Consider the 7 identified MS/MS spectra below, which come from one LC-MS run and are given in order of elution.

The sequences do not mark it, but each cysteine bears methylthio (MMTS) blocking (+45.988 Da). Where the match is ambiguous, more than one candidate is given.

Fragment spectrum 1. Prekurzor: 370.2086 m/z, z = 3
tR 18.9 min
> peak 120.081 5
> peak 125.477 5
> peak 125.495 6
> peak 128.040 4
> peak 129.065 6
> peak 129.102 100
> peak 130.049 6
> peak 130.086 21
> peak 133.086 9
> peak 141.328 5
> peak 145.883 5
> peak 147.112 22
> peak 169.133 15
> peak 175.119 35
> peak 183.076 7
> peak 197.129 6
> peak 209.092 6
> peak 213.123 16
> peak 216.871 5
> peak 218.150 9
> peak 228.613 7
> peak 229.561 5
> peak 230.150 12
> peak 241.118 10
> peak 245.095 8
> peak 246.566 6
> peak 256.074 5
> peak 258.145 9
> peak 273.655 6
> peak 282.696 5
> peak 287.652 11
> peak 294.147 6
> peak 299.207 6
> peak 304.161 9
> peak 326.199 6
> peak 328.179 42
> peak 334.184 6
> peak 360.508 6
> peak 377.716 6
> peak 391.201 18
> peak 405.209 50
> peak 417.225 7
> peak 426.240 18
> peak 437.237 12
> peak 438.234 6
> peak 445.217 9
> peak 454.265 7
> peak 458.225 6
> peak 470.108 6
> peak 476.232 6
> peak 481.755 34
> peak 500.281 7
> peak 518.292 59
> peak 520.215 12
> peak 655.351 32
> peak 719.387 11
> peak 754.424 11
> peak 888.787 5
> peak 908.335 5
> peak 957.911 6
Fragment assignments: 169.133 = int PV-CO; 175.119 = y1; 197.129 = int PV; 230.150 = a2; 241.118 = b2-NH3; 258.145 = b2; 287.652 = b5-NH3²⁺; 304.161 = y2; 328.179 = y5²⁺; 377.716 = y6²⁺; 405.209 = y3; 426.240 = y7²⁺; 437.237 = b4-NH3; 454.265 = b4; 481.755 = y8-H2O²⁺; 500.281 = y4-H2O; 518.292 = y4; 655.351 = y5; 754.424 = y6
First choice: KEPVHLTER (confidence 99%)

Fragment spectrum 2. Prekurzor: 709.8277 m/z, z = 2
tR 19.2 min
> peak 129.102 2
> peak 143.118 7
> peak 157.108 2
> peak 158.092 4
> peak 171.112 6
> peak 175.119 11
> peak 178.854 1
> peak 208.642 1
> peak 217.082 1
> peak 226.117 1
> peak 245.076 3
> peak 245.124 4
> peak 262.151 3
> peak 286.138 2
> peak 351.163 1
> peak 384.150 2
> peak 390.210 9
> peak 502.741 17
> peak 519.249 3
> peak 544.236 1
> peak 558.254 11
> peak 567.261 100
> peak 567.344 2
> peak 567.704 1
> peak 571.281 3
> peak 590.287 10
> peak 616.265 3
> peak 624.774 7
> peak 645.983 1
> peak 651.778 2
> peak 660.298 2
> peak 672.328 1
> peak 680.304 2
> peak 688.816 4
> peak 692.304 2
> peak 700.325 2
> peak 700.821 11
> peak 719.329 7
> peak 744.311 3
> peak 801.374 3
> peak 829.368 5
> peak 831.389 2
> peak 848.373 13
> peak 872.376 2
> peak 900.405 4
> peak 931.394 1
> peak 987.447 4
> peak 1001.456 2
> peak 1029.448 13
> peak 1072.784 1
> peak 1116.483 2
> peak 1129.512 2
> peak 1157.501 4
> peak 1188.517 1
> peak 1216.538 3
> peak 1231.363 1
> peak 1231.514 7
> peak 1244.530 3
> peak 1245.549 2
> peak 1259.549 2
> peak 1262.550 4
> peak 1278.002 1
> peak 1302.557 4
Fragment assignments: 143.118 = a2; 157.108 = y1-H2O; 158.092 = y1-NH3; 171.112 = b2; 175.119 = y1; 217.082 = int DE-CO; 245.076 = int DE; 245.124 = y2-NH3; 262.151 = y2; 286.138 = b3; 351.163 = y6-H2O²⁺; 390.210 = y3; 502.741 = y8²⁺; 519.249 = y4; 544.236 = int EREE; 558.254 = y9-H2O²⁺; 567.261 = y9²⁺; 571.281 = b5; 590.287 = y5; 616.265 = y10-NH3²⁺; 624.774 = y10²⁺; 651.778 = y11-NH3²⁺; 660.298 = y11²⁺; 672.328 = a6; 700.325 = b6; 700.821 = precursor-H2O²⁺; 719.329 = y6; 801.374 = a7; 829.368 = b7; 848.373 = y7; 900.405 = b8; 987.447 = y8-NH3; 1001.456 = a9; 1029.448 = b9; 1116.483 = y9-NH3; 1129.512 = a10; 1157.501 = b10; 1216.538 = a11; 1231.514 = y10-NH3; 1244.530 = b11; 1302.557 = y11-NH3
First choice: VADEREEAEQSR (confidence 99%)

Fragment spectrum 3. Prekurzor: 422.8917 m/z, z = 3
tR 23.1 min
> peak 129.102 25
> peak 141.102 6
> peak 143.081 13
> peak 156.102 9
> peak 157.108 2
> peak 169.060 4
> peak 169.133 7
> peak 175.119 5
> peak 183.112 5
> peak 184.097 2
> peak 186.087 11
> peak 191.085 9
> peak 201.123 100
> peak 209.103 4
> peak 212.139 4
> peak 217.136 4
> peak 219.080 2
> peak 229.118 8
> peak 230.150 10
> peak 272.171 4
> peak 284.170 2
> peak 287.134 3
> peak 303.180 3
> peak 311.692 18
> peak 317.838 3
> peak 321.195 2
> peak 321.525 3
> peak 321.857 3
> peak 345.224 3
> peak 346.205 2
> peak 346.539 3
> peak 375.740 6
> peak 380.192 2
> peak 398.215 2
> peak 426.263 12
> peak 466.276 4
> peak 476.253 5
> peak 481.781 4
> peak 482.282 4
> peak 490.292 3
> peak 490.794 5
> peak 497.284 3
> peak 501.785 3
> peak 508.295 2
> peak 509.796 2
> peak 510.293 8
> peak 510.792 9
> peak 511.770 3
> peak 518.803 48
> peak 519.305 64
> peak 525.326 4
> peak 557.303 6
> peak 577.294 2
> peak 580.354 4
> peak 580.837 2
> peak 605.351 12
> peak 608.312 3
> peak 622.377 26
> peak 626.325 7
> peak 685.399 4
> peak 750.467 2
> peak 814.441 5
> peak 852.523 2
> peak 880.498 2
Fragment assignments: 157.108 = y1-H2O; 175.119 = y1; 217.136 = a2; 317.838 = y8³⁺; 345.224 = y3; 476.253 = y8²⁺; 511.770 = y9²⁺; 557.303 = y5; 577.294 = y10²⁺; 685.399 = y6; 814.441 = y7
First choice: LMAHEKPDVAR (confidence 90%)

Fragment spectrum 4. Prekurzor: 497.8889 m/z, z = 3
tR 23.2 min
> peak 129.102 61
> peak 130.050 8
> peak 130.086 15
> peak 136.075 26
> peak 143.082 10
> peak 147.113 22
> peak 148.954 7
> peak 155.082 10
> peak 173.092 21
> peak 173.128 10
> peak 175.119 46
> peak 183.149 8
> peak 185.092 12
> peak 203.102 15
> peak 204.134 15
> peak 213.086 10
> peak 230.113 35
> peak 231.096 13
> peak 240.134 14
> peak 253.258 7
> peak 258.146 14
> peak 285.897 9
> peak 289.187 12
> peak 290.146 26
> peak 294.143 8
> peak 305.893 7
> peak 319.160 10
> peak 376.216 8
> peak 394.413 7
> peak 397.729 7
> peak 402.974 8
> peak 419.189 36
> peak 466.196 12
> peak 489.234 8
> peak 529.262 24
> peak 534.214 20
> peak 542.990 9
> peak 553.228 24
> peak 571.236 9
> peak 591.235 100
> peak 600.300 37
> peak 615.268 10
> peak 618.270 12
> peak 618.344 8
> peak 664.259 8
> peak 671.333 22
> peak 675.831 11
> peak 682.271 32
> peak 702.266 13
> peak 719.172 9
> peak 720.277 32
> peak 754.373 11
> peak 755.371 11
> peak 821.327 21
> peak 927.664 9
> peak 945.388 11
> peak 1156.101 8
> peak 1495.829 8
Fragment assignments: 143.082 = int AA; 155.082 = int AT-H2O; 173.092 = int AT; 175.119 = y1; 203.102 = int TE-CO; 213.086 = int TE-H2O; 231.096 = int TE; 240.134 = b2-H2O; 258.146 = b2; 290.146 = y2; 419.189 = y3; 529.262 = b5; 534.214 = y4; 591.235 = y5; 600.300 = b6; 671.333 = b7; 702.266 = y6-H2O; 720.277 = y6; 754.373 = b8-H2O; 821.327 = y7; 945.388 = y9-H2O
First choice: KEGVDAATEGDEDR (confidence 99%)

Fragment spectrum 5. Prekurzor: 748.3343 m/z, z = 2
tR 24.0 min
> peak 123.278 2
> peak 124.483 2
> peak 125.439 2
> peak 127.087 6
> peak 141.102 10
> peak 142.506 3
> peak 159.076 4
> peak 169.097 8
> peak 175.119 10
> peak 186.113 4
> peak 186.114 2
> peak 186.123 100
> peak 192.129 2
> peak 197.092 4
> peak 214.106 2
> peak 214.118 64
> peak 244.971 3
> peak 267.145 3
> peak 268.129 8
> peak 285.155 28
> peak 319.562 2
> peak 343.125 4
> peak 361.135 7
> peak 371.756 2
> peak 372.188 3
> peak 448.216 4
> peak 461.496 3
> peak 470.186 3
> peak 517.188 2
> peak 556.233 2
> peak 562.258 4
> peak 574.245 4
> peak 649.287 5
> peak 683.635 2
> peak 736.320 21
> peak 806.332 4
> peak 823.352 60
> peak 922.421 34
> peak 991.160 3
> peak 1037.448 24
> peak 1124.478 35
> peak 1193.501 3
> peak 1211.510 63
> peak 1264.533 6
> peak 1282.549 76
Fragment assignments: 159.076 = int AS; 175.119 = y1; 186.123 = a2; 197.092 = b2-NH3; 214.118 = b2; 267.145 = b3-H2O; 268.129 = b3-NH3; 285.155 = b3; 361.135 = int ASSD; 372.188 = b4; 448.216 = y4; 556.233 = b6-H2O; 562.258 = y5; 574.245 = b6; 649.287 = y6; 736.320 = y7; 806.332 = y8-NH3; 823.352 = y8; 922.421 = y9; 1037.448 = y10; 1124.478 = y11; 1193.501 = y12-H2O; 1211.510 = y12; 1264.533 = y13-H2O; 1282.549 = y13
First choice: NVASSDVSSSNSGER (confidence 99%)

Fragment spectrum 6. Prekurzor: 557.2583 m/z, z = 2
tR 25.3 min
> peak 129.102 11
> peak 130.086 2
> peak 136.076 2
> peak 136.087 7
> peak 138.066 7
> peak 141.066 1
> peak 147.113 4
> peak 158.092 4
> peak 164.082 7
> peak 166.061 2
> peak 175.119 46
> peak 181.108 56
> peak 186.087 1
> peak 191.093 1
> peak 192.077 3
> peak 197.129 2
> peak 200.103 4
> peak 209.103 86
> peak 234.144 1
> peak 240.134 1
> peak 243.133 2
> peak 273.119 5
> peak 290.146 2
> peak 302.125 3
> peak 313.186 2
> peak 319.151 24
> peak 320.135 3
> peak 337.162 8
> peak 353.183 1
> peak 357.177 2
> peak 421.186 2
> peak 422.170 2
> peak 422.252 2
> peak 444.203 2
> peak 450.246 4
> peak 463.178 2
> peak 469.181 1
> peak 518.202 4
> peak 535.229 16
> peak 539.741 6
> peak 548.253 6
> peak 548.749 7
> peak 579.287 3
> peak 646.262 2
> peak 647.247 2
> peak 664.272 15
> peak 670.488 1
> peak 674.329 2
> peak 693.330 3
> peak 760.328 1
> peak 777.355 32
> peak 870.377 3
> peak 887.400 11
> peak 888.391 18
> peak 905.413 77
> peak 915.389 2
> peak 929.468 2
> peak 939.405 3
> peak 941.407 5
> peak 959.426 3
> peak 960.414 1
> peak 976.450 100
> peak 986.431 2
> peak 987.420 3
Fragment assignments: 158.092 = y1-NH3; 175.119 = y1; 181.108 = a2; 191.093 = b2-H2O; 200.103 = int AQ; 209.103 = b2; 243.133 = int LE; 273.119 = y2-NH3; 290.146 = y2; 313.186 = int AQL; 319.151 = b3-H2O; 320.135 = b3-NH3; 337.162 = b3; 357.177 = int LEN; 421.186 = y3; 422.252 = a4; 444.203 = y7-H2O²⁺; 450.246 = b4; 518.202 = y4-NH3; 535.229 = y4; 548.253 = precursor-H2O²⁺; 548.749 = precursor-NH3²⁺; 579.287 = b5; 646.262 = y5-H2O; 647.247 = y5-NH3; 664.272 = y5; 693.330 = b6; 760.328 = y6-NH3; 777.355 = y6; 887.400 = y7-H2O; 888.391 = y7-NH3; 905.413 = y7; 939.405 = b8; 959.426 = y8-NH3; 976.450 = y8
First choice: HAQLENMDR (confidence 99%)

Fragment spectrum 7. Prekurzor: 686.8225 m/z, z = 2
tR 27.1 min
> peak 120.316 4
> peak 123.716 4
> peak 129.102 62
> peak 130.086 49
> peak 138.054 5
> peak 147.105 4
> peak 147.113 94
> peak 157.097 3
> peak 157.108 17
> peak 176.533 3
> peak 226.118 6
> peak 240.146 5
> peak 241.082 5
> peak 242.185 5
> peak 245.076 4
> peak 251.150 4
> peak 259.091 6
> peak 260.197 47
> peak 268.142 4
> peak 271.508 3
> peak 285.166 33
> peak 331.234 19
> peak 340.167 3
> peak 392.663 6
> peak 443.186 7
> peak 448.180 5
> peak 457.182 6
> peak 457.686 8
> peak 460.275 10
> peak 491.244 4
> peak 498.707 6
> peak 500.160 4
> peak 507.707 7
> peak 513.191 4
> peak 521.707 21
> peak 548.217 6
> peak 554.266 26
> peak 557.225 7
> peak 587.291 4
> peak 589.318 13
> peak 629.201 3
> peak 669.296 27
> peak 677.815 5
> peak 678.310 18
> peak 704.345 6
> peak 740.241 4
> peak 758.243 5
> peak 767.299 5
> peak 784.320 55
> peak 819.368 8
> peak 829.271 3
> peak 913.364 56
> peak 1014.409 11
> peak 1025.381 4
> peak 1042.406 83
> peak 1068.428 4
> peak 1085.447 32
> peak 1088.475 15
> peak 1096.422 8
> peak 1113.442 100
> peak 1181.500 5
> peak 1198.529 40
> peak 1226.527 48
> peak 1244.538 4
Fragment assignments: 129.102 = y1-H2O; 130.086 = y1-NH3; 147.113 = y1; 226.118 = int QP; 241.082 = int EE-H2O; 242.185 = y2-H2O; 245.076 = int DE; 259.091 = int EE; 260.197 = y2; 268.142 = b2-NH3; 285.166 = b2; 331.234 = y3; 392.663 = b7²⁺; 448.180 = b8-H2O²⁺; 457.182 = b8²⁺; 457.686 = b8²⁺ isotope; 460.275 = y4; 500.160 = int PGDDD; 513.191 = b9-NH3²⁺; 521.707 = b9²⁺; 548.217 = b10-H2O²⁺; 554.266 = b5; 557.225 = b10²⁺; 589.318 = y5; 629.201 = int PGDDDE; 669.296 = b6; 677.815 = precursor-H2O²⁺; 678.310 = precursor-NH3²⁺; 704.345 = y6; 767.299 = b7-NH3; 784.320 = b7; 819.368 = y7; 913.364 = b8; 1014.409 = a9; 1025.381 = b9-NH3; 1042.406 = b9; 1085.447 = a10; 1088.475 = y10; 1096.422 = b10-NH3; 1113.442 = b10; 1198.529 = y11-H2O; 1226.527 = b11
First choice: RQPGDDDEEALK (confidence 99%)

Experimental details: Organism(s): Marchantia polymorpha. The digest was prepared with trypsin. The mass spectrometer used was Orbitrap Exploris 480, with HCD as the fragmentation method.